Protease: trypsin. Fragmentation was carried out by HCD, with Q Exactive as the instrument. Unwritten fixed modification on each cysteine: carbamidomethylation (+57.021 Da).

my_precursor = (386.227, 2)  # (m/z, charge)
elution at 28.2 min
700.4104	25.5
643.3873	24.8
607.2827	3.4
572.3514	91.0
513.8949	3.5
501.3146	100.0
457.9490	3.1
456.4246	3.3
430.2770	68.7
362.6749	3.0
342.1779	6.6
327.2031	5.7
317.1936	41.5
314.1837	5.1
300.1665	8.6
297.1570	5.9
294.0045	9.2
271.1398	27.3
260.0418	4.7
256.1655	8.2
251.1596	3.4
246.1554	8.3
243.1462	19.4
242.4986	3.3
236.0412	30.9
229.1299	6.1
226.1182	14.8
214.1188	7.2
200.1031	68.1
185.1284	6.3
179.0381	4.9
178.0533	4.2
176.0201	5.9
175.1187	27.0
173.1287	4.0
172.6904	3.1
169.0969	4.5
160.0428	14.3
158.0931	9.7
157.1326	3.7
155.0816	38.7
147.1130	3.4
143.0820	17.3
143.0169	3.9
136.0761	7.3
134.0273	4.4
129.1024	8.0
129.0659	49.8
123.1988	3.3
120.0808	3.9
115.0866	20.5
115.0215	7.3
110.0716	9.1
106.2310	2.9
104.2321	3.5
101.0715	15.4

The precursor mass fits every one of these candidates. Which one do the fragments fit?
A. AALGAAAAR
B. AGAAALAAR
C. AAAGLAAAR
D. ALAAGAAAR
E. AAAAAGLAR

Answer: B

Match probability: 99%
Labelled peaks: 501.3146 [y5+] | 572.3514 [y6+] | 430.2770 [y4+] | 200.1031 [b3+] | 129.0659 [b2+] | 317.1936 [y3+] | 271.1398 [b4+] | 175.1187 [y1+] | 700.4104 [y8+] | 643.3873 [y7+] | 115.0866 [internal AA-CO] | 243.1462 [a4+] | 143.0820 [internal AA] | 101.0715 [a2+] | 158.0931 [y1-NH3+] | 300.1665 [y3-NH3+] | 246.1554 [y2+] | 256.1655 [internal AAL] | 214.1188 [internal AAA] | 342.1779 [b5+] | 185.1284 [internal AL] | 229.1299 [y2-NH3+] | 327.2031 [internal AAAL] | 314.1837 [a5+] | 157.1326 [internal AL-CO] | 251.1596 [y5++]